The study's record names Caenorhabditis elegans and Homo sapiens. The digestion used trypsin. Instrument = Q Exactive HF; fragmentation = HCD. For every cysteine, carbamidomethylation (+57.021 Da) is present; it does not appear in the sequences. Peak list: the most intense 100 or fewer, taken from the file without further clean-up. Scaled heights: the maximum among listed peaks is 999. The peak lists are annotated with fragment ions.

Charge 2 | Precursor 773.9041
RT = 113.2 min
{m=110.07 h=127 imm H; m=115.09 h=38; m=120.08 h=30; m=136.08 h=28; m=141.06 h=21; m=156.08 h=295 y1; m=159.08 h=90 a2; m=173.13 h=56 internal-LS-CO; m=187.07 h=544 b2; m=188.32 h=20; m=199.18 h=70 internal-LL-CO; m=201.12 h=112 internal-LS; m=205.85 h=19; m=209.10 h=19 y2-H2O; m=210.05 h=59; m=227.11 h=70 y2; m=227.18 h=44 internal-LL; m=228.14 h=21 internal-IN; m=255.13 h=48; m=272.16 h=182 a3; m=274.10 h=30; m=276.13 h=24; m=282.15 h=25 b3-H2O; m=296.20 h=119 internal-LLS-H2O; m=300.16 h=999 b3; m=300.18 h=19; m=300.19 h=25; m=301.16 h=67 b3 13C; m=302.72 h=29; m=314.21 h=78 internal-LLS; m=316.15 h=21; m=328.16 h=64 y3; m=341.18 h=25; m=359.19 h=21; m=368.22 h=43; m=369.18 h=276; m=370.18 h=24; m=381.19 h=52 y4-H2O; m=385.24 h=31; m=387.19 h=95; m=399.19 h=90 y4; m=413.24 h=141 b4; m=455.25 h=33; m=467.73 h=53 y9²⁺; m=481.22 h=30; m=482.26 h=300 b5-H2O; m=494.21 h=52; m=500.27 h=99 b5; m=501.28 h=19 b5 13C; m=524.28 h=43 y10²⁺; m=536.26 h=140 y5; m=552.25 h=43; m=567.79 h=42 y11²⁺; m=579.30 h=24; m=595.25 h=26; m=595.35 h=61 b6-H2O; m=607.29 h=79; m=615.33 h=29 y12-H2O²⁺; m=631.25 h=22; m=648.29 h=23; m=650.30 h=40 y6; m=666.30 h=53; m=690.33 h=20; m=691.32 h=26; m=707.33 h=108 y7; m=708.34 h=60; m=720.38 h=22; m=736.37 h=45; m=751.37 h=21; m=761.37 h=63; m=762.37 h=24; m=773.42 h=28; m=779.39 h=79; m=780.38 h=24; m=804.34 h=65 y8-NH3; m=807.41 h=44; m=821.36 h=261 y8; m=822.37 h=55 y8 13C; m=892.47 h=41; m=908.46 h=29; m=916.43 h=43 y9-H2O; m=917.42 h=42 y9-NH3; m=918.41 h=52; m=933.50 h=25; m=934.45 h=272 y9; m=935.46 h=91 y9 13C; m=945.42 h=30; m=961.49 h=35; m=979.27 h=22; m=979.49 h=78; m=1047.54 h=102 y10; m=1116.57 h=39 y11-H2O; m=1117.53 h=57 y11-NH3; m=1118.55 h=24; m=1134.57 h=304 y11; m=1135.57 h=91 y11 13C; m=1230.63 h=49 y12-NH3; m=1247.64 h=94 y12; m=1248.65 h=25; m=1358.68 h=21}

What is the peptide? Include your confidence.
DALLSIINGNHATAH (99%)

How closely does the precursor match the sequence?
With a calculated m/z of 773.9023, the error comes to +2.4 ppm.

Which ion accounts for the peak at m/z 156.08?
At m/z 156.08: y1, corresponding to the last residue (H), charge 1+.